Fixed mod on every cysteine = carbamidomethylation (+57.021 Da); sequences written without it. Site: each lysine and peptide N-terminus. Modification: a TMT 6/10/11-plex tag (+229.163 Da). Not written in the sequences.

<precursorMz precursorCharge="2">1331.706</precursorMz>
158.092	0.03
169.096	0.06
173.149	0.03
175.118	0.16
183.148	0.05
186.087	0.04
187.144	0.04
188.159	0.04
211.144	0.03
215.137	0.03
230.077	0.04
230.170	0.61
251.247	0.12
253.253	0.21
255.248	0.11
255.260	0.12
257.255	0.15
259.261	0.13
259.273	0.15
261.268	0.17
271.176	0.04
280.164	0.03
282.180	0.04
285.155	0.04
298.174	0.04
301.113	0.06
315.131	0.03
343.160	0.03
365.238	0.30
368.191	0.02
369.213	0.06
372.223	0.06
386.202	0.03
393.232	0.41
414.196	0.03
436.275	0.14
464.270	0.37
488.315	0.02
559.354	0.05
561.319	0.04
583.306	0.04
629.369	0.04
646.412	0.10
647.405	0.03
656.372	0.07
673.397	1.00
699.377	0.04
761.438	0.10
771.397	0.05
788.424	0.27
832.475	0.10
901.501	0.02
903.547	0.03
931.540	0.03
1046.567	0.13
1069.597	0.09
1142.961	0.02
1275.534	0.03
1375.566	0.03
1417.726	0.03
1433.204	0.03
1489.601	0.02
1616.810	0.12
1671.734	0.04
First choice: YAPISAVDQASFNPALN[Deamidated]NAVTLR
Confidence: firm
PTMs: deamidation on N17; Elemental formula: C116[13C]4H189N30[15N]O37; Intensity explained: 74%; Source protein: Hemicentin (MGAL_10B047027, A0A8B6FU41); Residues: 2531-2553; Protein's organism: Mytilus galloprovincialis; Order not fixed by the main ion series: I4-S5, Q9-A10, S11-N13, P14-A15, V20-L22
Ion assignments: 673.397 [y6] | 230.170 [tag ion] | 393.232 [b1] | 464.270 [b2] | 365.238 [a1] | 788.424 [y7] | 175.118 [y1] | 436.275 [a2] | 1046.567 [b8] | 832.475 [b6] | 761.438 [b5] | 1069.597 [y10] | 656.372 [y6-NH3] | 369.213 [internal APIS] | 169.096 [internal AP] | 301.113 [internal N[Deamidated]NA] | 372.223 [y3-NH3] | 559.354 [y5] | 183.148 [internal PI-CO] | 771.397 [y7-NH3] | 230.077 [internal N[Deamidated]N] | 583.306 [internal PISAVD] | 282.180 [internal API] | 561.319 [b3] | 187.144 [internal TL-CO] | 186.087 [internal NA] | 271.176 [y2-NH3] | 298.174 [internal PIS] | 285.155 [internal NAV] | 158.092 [y1-NH3] | 931.540 [b7] | 386.202 [internal NAVT] | 343.160 [internal VDQ] | 315.131 [internal DQA] | 211.144 [internal PI] | 1417.726 [y13] | 903.547 [a7] | 215.137 [internal TL] | 414.196 [internal AVDQ] | 280.164 [internal PIS-H2O] | 488.315 [y4] | 901.501 [y8]

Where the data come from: The sample derives from Mytilus galloprovincialis. Conditions of this sample: material: oocytes; multiplexed conditions: seawater control, DMSO 1.5 M, ethylene glycol 1.5 M, each cryoprotectant with flash freezing or monitored slow freezing; fraction: 5. Protease: trypsin. Instrument used: LTQ Orbitrap Elite.